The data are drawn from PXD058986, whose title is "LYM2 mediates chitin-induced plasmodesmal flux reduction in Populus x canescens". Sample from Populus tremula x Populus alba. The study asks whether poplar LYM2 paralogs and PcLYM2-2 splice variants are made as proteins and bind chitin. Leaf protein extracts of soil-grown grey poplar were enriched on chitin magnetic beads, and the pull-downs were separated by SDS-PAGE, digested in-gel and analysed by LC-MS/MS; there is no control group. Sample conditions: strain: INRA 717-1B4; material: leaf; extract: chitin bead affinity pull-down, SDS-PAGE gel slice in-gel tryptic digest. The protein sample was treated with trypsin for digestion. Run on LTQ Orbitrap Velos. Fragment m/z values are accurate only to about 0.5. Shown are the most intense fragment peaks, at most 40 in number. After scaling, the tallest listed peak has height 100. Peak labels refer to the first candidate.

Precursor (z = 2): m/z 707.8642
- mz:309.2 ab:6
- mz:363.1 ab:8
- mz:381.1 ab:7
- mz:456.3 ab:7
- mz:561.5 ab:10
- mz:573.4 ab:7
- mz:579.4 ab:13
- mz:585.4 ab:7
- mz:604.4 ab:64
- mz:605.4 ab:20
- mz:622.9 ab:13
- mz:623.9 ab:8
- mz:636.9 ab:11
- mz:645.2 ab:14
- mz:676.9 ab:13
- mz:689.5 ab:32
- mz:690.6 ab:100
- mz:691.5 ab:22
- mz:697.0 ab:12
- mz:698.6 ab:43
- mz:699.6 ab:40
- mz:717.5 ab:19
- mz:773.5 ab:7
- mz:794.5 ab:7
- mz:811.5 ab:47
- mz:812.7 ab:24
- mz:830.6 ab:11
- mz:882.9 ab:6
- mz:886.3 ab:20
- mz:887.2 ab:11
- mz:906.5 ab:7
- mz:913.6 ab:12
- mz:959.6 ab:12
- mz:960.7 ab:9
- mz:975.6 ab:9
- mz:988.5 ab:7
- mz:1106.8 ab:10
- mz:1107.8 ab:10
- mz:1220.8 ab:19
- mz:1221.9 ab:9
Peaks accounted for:
  604.4 y(6)
  717.5 y(7)
  830.6 y(8)
  959.6 y(9)
  1106.8 y(10)
  1220.8 y(11)
  309.2 b(3)
  456.3 b(4)
  585.4 b(5)
  811.5 b(7)
  794.5 b(7)-NH3
  605.4 y(6) M+1
  812.7 b(7) M+1
  960.7 y(9) M+1
  1221.9 y(11) M+1
Best match: GHNFELLPFGAGR
P(correct): 0.99
Modifications: none; Formula: C65H95N19O17; Error: -1.0 ppm; Bond coverage: 6 of 12; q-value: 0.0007; Measured neutral mass: 1413.714 Da; Residues whose order the peaks leave open: G1-H2, P8-R13